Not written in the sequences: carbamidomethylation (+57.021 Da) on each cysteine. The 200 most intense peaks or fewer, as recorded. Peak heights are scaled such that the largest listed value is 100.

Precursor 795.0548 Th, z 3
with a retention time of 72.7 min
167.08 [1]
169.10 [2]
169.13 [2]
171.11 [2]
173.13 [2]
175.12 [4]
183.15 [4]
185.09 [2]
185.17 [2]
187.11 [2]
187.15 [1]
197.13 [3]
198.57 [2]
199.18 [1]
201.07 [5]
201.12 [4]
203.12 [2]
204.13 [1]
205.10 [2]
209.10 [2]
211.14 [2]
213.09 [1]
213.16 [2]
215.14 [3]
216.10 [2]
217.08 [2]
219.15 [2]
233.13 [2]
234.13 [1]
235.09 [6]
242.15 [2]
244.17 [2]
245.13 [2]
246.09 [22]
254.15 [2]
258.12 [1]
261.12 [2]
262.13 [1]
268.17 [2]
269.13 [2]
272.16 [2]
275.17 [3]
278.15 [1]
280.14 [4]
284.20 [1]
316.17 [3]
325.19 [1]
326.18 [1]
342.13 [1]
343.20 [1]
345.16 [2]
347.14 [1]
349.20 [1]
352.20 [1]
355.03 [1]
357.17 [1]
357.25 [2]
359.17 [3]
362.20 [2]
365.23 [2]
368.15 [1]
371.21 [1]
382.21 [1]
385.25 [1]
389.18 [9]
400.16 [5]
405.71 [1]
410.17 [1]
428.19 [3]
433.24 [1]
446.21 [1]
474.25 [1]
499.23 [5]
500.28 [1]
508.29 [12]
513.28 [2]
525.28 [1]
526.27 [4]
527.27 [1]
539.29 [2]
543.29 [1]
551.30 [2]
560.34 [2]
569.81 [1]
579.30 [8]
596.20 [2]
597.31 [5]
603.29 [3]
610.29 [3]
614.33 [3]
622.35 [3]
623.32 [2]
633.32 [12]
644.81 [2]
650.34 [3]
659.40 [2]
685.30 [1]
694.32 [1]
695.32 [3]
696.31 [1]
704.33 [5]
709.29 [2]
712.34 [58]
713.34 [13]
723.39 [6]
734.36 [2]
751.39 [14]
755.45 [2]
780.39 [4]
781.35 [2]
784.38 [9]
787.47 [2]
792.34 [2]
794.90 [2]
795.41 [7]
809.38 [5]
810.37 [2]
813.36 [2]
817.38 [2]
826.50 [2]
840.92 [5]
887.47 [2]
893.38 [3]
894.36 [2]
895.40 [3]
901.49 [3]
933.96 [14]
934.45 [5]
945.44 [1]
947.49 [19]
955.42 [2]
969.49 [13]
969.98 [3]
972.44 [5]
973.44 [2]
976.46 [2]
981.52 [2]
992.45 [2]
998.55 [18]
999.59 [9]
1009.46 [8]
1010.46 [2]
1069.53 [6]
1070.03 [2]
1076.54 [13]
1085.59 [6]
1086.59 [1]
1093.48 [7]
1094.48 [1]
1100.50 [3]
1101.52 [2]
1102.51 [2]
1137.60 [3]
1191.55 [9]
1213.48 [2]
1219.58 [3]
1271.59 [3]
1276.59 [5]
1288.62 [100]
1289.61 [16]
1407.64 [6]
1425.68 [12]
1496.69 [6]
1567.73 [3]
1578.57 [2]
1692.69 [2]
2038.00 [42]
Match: GGMVTAWLAAHPDEPVQDFVSR
Posterior probability: 0.99
PTMs: none
Chemical formula: C106H159N29O32S
Calculated monoisotopic mass: 2382.1427 Da
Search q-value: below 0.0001
Source protein: Uncharacterized protein (SMACR_00736, A0A8S9A4V8)
Species: Sordaria macrospora
Precursor neutral mass: 2382.143 Da
Order not fixed by the main ion series: G1-M3, P15-V16, F19-S21
Fragment ions: 175.12 [y1]; 508.29 [y4]; 623.32 [y5]; 751.39 [y6]; 947.49 [y8]; 474.25 [y8(2+)]; 1076.54 [y9]; 1191.55 [y10]; 1288.62 [y11]; 644.81 [y11(2+)]; 1425.68 [y12]; 1496.69 [y13]; 1567.73 [y14]; 784.38 [y14(2+)]; 840.92 [y15(2+)]; 933.96 [y16(2+)]; 969.49 [y17(2+)]; 1069.53 [y19(2+)]; 246.09 [b3]; 345.16 [b4]; 446.21 [b5]; 245.13 [y2-17]; 734.36 [y6-17]; 1271.59 [y11-17]; 1407.64 [y12-18]; 704.33 [y12-18(2+)]; 428.19 [b5-18]; 499.23 [b6-18]; 685.30 [b7-18]; 169.10 [internal VS-18]; 169.13 [internal PV-28]; 173.13 [internal VT-28]; 185.09 [internal PD-28]; 187.11 [internal VS]; 197.13 [internal PV]; 201.12 [internal VT]; 209.10 [internal AH]; 213.09 [internal PD]; 254.15 [internal VTA-18]; 258.12 [internal AW]; 272.16 [internal VTA]; 280.14 [internal AAH]; 325.19 [internal PVQ]; 342.13 [internal PDE]; 359.17 [internal TAW]; 371.21 [internal AWL]; 389.18 [internal GMVT]; 1070.03 [y19(2+) 13C]

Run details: Sample origin: Sordaria macrospora. Recorded for this sample: strain: R19027 (wild type); genotype: wild type; genome: PRJNA391581; material: mycelium; time: 7 days; medium: BMM liquid medium; method: trypsin digestion, pH 8. Digest: trypsin.